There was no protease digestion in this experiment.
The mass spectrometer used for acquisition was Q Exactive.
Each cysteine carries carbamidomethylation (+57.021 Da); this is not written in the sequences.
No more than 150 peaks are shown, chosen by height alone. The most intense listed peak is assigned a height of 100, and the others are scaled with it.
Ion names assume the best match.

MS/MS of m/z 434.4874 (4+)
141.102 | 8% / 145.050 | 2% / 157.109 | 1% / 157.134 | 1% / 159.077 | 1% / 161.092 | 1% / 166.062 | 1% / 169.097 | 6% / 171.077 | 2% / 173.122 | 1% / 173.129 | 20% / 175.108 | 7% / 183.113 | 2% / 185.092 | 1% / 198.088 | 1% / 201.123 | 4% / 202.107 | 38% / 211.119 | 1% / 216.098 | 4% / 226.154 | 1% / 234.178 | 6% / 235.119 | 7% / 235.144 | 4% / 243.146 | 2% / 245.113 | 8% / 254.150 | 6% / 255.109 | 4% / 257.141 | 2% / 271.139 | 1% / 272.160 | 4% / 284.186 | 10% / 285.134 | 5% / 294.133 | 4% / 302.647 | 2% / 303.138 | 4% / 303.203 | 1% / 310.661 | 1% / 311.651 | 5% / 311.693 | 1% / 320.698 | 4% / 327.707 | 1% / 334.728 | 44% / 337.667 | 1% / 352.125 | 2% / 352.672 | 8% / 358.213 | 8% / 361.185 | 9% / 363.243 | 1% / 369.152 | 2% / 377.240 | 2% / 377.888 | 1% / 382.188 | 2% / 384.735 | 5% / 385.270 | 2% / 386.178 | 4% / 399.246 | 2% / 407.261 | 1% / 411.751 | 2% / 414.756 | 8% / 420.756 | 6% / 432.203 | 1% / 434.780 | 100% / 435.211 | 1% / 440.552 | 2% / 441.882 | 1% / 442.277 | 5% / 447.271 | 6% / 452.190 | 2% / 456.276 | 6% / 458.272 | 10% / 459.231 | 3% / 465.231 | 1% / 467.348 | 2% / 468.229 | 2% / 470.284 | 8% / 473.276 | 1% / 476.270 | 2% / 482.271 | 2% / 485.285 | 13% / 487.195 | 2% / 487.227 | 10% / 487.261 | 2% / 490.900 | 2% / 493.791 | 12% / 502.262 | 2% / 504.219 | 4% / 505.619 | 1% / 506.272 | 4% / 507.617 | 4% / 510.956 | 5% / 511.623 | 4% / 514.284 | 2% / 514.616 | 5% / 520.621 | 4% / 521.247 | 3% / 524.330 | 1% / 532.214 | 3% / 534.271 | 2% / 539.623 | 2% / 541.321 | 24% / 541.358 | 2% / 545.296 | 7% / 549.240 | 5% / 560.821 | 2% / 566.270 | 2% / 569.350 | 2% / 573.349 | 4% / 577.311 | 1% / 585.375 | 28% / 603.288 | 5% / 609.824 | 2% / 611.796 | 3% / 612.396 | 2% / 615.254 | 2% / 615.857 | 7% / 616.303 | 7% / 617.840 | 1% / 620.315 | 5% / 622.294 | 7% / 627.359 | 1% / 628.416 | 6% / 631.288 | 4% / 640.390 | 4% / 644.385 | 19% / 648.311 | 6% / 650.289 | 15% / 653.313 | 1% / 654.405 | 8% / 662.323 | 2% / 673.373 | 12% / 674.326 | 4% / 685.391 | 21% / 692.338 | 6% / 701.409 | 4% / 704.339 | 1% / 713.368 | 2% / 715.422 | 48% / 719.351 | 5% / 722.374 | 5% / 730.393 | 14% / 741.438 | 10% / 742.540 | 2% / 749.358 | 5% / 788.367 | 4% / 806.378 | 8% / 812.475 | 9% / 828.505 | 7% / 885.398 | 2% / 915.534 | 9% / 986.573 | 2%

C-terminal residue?
G = glycine.

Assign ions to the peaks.
y2 +VG at 175.108 | y3 +K at 303.203 | y5 +RN at 573.349 | y6 +A at 644.385 | y7 +A at 715.422 | y7 2+ at 358.213 | y8 +L at 828.505 | y8 2+ at 414.756 | y9 +S at 915.534 | y9 2+ at 458.272 | y10 +A at 986.573 | y10 2+ at 493.791 | y15 3+ at 545.296 | b2 +TN at 216.098 | b4 +DR at 487.227 | b5 +Y at 650.289 | b6 +V at 749.358 | y6-NH3 at 627.359 | y12-H2O 2+ at 615.857 | b2-H2O at 198.088 | a4 at 459.231 | a5 at 622.294 | internal-ASL-H2O at 254.150 | internal-ASL at 272.160 | internal-NDR at 386.178 | internal-RNK at 399.246 | internal-ARNK at 470.284 | internal-DRYV at 534.271 | internal-NDRY at 549.240

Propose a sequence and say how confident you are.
{"TNDRYVASLAARNKVG": "secure, 99%"}